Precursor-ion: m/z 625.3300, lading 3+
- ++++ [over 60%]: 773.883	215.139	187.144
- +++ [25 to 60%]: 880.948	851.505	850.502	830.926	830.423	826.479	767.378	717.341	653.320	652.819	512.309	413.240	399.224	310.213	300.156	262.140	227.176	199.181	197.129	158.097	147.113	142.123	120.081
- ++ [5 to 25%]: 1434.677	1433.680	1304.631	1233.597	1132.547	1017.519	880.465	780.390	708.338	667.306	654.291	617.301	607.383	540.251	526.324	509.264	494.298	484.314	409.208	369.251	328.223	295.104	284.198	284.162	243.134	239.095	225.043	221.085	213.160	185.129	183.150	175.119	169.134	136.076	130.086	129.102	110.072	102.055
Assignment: ITLLEATDHILNMFDK (prob. 99%)
Calculated mass: 1872.9655 Da; Cleavages seen: 15 of 15; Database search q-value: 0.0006
Fragment ions:
a2	187.144
b2	215.139
y13^2+	773.883
y14^2+ isotope	830.926
b2-H2O	197.129
y12^2+	717.341
int(LL-CO)	199.181
y15^2+	880.948
y6	767.378
y14^2+	830.423
y1	147.113
b3-H2O	310.213
imm. F	120.081
y11^2+ isotope	653.320
y11^2+	652.819
int(LL)	227.176
y2	262.140
y1-H2O	129.102
y12-H2O^2+	708.338
y5	654.291
y7	880.465
y11	1304.631
int(LE)	243.134
y10	1233.597
y8	1017.519
y3	409.208
y1-NH3	130.086
imm. E	102.055
y9	1132.547
imm. H	110.072
b3	328.223
y8^2+	509.264
y12 isotope	1434.677
y4	540.251
y12	1433.680
y10^2+	617.301

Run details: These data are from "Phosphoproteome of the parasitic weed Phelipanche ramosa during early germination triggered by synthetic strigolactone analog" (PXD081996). The digest was prepared with trypsin. Acquisition details: instrument Orbitrap Exploris 240, fragmentation HCD.